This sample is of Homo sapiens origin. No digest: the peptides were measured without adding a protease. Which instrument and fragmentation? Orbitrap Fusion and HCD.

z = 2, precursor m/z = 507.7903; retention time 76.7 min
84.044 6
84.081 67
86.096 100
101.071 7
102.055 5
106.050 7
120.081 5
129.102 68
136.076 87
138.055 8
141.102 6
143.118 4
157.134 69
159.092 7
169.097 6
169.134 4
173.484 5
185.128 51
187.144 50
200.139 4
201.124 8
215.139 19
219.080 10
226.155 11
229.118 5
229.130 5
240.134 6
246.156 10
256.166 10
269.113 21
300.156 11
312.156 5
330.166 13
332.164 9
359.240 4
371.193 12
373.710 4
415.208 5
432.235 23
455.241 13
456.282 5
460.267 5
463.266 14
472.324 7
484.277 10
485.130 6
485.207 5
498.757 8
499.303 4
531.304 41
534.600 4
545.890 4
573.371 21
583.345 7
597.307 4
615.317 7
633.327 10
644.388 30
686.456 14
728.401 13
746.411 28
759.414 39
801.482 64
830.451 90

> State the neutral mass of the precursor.
The calculation (m/z − 1.00728) × 2 returns 1013.566 Da.

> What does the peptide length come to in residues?
The peptide is 9 residues long.

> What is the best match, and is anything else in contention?
ALADIVWRA, probability 0.99

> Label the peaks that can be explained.
y2 (246.156) | y3 (432.235) | y4 (531.304) | y5 (644.388) | y6 (759.414) | y7 (830.451) | b2 (185.128) | b3 (256.166) | b4 (371.193) | b5 (484.277) | b6 (583.345) | b8++ (463.266) | y2-NH3 (229.130) | y3-NH3 (415.208) | a2 (157.134) | a5 (456.282) | internal DI-CO (201.124) | internal DI (229.118) | internal LAD (300.156) | imm. L/I (86.096) | imm. W (159.092)
Apparently also in the isolation window: TLDLTLIRA, charge 2, m/z 508.31; its peaks: b2 (215.139) | b3 (330.166) | y3 (359.240) | y4 (472.324) | y5 (573.371) | y6 (686.456) | y7 (801.482)